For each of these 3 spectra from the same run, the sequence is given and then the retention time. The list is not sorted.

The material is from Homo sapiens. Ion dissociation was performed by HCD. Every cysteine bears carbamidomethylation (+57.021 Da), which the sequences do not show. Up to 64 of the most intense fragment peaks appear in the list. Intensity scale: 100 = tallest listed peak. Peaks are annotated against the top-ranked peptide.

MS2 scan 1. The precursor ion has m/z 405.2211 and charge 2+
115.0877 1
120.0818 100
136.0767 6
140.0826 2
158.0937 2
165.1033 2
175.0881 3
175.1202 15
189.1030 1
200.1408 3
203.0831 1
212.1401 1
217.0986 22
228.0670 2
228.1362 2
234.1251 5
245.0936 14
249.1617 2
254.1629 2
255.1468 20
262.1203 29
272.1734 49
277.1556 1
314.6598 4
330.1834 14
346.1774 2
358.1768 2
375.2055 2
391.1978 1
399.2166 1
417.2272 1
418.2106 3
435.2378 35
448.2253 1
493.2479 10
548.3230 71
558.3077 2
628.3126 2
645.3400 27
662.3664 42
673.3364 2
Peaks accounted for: {"175.1202": "y1 +R", "272.1734": "y2 +P", "435.2378": "y3 +Y", "548.3230": "y4 +L", "662.3664": "y5 +N", "262.1203": "b2 +FN", "375.2055": "b3 +L", "158.0937": "y1-NH3", "254.1629": "y2-H2O", "255.1468": "y2-NH3", "417.2272": "y3-H2O", "418.2106": "y3-NH3", "645.3400": "y5-NH3", "245.0936": "b2-NH3", "358.1768": "b3-NH3", "234.1251": "a2", "200.1408": "int NL-CO", "228.1362": "int NL", "249.1617": "int LY-CO", "277.1556": "int LY", "391.1978": "int NLY", "120.0818": "immonium F", "136.0767": "immonium Y"}
Best match: FNLYPR
Reliability: very strong, 99%
tR = 48.1 min

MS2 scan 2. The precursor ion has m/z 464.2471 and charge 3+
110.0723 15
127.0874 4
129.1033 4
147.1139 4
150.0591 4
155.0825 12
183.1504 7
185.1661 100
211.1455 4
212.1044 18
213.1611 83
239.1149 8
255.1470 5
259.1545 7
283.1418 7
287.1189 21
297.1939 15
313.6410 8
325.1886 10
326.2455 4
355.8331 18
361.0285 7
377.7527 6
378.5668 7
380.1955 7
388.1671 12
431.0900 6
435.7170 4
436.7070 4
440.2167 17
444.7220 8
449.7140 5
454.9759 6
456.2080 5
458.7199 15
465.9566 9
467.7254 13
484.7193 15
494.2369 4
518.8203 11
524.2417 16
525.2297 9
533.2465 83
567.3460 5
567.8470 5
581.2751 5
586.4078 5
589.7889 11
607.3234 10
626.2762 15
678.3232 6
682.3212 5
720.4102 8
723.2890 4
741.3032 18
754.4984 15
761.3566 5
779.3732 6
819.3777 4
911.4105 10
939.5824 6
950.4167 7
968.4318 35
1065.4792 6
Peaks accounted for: {"150.0591": "y1 +M", "287.1189": "y2 +H", "388.1671": "y3 +T", "525.2297": "y4 +H", "626.2762": "y5 +T", "313.6410": "y5 2+", "741.3032": "y6 +D", "911.4105": "y8 +GI", "456.2080": "y8 2+", "968.4318": "y9 +G", "484.7193": "y9 2+", "1065.4792": "y10 +P", "533.2465": "y10 2+", "355.8331": "y10 3+", "589.7889": "y11 2+ +L", "213.1611": "b2 +LV", "326.2455": "b3 +L", "723.2890": "y6-H2O", "950.4167": "y9-H2O", "524.2417": "y10-H2O 2+", "185.1661": "a2", "127.0874": "int PG-CO", "155.0825": "int PG", "183.1504": "int LP-CO", "211.1455": "int LP", "212.1044": "int PGG", "239.1149": "int TH", "325.1886": "int LPGG", "440.2167": "int PGGID", "110.0723": "immonium H"}
Best match: LVLPGGIDTHTHM
Reliability: very strong, 99%
tR = 47.1 min

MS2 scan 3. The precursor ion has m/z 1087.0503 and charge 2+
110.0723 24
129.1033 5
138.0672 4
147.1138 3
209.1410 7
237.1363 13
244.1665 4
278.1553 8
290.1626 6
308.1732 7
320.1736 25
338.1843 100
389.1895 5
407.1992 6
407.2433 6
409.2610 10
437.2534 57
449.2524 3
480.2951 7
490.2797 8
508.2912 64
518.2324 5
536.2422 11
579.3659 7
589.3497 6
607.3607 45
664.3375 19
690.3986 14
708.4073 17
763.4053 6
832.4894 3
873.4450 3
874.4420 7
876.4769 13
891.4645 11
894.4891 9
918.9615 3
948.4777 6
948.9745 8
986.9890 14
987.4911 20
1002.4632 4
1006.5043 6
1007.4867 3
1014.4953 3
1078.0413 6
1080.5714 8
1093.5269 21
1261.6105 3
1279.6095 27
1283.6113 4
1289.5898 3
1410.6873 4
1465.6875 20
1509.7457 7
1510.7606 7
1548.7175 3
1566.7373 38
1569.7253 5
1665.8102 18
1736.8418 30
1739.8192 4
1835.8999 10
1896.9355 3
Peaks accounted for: {"147.1138": "y1 +K", "278.1553": "y2 +M", "407.1992": "y3 +E", "536.2422": "y4 +E", "664.3375": "y5 +K", "763.4053": "y6 +V", "891.4645": "y7 +Q", "1093.5269": "y9 +SD", "1279.6095": "y10 +W", "1465.6875": "y11 +W", "1566.7373": "y12 +T", "1665.8102": "y13 +V", "1736.8418": "y14 +A", "1835.8999": "y15 +V", "986.9890": "y16 2+ +H", "338.1843": "b3 +SLH", "437.2534": "b4 +V", "508.2912": "b5 +A", "607.3607": "b6 +V", "708.4073": "b7 +T", "894.4891": "b8 +W", "1080.5714": "b9 +W", "1410.6873": "b12 +SDQ", "1509.7457": "b13 +V", "948.4777": "b16 2+ +KEE", "129.1033": "y1-H2O", "389.1895": "y3-H2O", "518.2324": "y4-H2O", "874.4420": "y7-NH3", "1548.7175": "y12-H2O", "320.1736": "b3-H2O", "490.2797": "b5-H2O", "589.3497": "b6-H2O", "690.3986": "b7-H2O", "876.4769": "b8-H2O", "409.2610": "a4", "480.2951": "a5", "579.3659": "a6", "1078.0413": "parent-H2O 2+", "209.1410": "int HV-CO", "237.1363": "int HV", "308.1732": "int HVA", "407.2433": "int HVAV", "110.0723": "immonium H", "948.9745": "b16 2+ isotope", "987.4911": "y16 2+ isotope", "1510.7606": "b13 isotope"}
Best match: SLHVAVTWWSDQVKEEMK
Reliability: very strong, 99%
tR = 53.8 min